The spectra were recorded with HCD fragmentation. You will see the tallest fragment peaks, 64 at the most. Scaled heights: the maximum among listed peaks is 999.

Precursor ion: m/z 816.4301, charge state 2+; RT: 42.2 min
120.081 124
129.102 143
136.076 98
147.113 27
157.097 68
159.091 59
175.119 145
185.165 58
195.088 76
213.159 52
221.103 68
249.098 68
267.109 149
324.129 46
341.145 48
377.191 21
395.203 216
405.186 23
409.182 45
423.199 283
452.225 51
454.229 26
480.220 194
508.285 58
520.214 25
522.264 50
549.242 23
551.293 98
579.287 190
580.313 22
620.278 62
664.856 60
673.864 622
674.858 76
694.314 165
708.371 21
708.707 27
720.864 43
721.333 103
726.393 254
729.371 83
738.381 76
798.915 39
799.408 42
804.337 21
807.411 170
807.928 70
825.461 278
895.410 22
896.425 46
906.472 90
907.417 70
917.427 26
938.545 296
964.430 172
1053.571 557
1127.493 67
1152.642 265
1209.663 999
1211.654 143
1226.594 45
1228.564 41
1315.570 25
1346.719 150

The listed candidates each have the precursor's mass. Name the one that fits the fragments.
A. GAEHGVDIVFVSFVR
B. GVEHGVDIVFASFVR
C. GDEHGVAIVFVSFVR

Option B: GVEHGVDIVFASFVR.

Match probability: 99%
Peak annotations: 120.081 is imm F | 129.102 is a2 | 157.097 is b2 | 175.119 is y1 | 185.165 is int. IV-CO | 195.088 is int. HG | 213.159 is int. IV | 249.098 is int. EH-H2O | 267.109 is int. EH | 324.129 is int. EHG | 395.203 is a4 | 405.186 is b4-H2O | 409.182 is int. HGVD | 423.199 is b4 | 452.225 is a5 | 480.220 is b5 | 508.285 is y4 | 551.293 is a6 | 579.287 is b6 | 664.856 is y12-H2O++ | 673.864 is y12++ | 694.314 is b7 | 726.393 is y6 | 729.371 is b14++ | 738.381 is y13++ | 825.461 is y7 | 906.472 is b9 | 938.545 is y8 | 1053.571 is y9 | 1152.642 is y10 | 1209.663 is y11 | 1346.719 is y12